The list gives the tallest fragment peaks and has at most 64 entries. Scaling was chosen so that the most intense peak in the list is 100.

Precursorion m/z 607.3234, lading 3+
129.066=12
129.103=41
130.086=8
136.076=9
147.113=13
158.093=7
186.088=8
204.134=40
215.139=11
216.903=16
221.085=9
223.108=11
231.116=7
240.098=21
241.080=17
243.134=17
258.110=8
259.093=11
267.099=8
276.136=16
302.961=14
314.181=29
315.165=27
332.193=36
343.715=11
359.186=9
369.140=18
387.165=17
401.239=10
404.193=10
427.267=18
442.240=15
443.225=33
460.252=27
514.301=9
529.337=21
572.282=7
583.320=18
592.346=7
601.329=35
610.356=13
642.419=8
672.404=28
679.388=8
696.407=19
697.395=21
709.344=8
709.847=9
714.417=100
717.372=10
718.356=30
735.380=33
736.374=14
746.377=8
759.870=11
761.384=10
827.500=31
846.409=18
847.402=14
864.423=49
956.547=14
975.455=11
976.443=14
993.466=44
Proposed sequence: NAKISSLLEEQFQQGK (very strong, 99%)
Formula: C79H130N22O27
Theoretical neutral mass: 1818.9476 Da
Explained intensity: 76%
Backbone bonds with an ion: 13 of 15
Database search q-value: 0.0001
From protein: Small ribosomal subunit protein eS8 (RPS8, P62241)
Organism: Homo sapiens
Neutral mass: 1818.948 Da
Order taken from the database: N1-A2, Q11-F12
Marked peaks: y1 147.113, y2 204.134, y3 332.193, y4 460.252, y6 735.380, y7 864.423, y8 993.466, b2 186.088, b3 314.181, b4 427.267, b5 514.301, b6 601.329, b7 714.417, b8 827.500, b9 956.547, y1-H2O 129.103, y1-NH3 130.086, y3-NH3 315.165, y4-H2O 442.240, y4-NH3 443.225, y6-NH3 718.356, y7-H2O 846.409, y7-NH3 847.402, y8-H2O 975.455, y8-NH3 976.443, b6-H2O 583.320, b7-H2O 696.407, b7-NH3 697.395, b13-NH3^2+ 736.374, a2 158.093, internal LE-CO 215.139, internal EQ-H2O 240.098, internal EE-H2O 241.080, internal LE 243.134, internal EQ 258.110, internal EE 259.093, internal QF 276.136, internal ISSL 401.239, internal QFQ 404.193

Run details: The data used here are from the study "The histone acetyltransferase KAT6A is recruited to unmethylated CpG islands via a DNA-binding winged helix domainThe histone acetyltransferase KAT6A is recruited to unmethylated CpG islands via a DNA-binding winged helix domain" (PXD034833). This one is from Homo sapiens. Recorded for this sample: strain: HEK293; material: cells; extract: FLAG immunoprecipitation. Protease used: trypsin. Fragmentation by HCD; spectra measured on Q Exactive HF.